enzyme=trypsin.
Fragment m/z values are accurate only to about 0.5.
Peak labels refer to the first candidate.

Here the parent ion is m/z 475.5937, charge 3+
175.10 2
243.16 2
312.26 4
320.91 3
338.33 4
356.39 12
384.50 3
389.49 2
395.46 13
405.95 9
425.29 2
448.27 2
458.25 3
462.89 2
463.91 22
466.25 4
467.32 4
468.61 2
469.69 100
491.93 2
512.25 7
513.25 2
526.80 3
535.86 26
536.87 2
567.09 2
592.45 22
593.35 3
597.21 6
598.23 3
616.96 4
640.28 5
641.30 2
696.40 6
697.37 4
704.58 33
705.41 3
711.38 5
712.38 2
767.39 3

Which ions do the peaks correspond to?
175.10: y1 +R | 312.26: y2 +H | 425.29: y3 +L | 512.25: y4 +S | 711.38: y6 +AQ | 356.39: y6^2 | 405.95: y7^2 +V | 535.86: y9^2 +EM | 592.45: y10^2 +L | 395.46: y10^3 | 466.25: b4-H2O | 467.32: b4-NH3 | 597.21: b5-H2O | 696.40: b6-H2O | 767.39: b7-H2O | 469.69: precursor-H2O^3 | 513.25: y4 13C | 712.38: y6 13C

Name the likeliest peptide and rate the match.
QLLEMVAQSLHR
Probability: 99%

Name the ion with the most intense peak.
That peak, m/z 469.69, is precursor-H2O^3: the whole peptide after loss of water.